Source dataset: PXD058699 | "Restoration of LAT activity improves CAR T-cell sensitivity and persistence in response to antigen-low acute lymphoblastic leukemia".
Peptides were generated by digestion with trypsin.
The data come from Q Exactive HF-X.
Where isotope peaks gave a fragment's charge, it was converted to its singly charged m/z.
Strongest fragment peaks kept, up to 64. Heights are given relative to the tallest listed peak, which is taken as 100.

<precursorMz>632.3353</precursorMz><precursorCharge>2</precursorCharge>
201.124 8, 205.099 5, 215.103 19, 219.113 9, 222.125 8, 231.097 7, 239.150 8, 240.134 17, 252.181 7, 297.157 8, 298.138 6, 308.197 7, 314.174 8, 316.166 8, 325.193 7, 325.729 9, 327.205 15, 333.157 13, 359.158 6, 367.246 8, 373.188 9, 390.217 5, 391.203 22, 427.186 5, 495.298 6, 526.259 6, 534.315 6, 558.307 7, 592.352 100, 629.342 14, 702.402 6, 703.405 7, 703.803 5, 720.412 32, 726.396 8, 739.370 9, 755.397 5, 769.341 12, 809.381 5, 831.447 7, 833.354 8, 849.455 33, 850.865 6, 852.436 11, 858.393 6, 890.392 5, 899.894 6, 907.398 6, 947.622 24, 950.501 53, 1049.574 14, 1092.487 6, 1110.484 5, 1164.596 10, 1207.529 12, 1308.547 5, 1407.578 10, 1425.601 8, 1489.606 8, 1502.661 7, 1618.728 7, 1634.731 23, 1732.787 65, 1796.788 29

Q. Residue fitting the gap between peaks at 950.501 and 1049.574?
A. The separation is 99.073, consistent with valine (V) at residue mass 99.068.

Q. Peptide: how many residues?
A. The peptide is 12 residues long.

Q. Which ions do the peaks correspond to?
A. 325.193 = y(3) +SGR(+6); 495.298 = y(5) +GL; 592.352 = y(6) +P; 720.412 = y(7) +Q; 849.455 = y(8) +E; 950.501 = y(9) +T; 1049.574 = y(10) +V; 1164.596 = y(11) +D; 215.103 = b(2) +VD; 314.174 = b(3) +V; 702.402 = y(7)-H2O; 831.447 = y(8)-H2O; 359.158 = internal TEQ

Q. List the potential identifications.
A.
#1 VDVTEQPGLSGR(+6) (99%)

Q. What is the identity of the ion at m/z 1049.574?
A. The peak at m/z 1049.574 is assigned to y(10), which represents the last 10 residues (VTEQPGLSGR), charge 1+.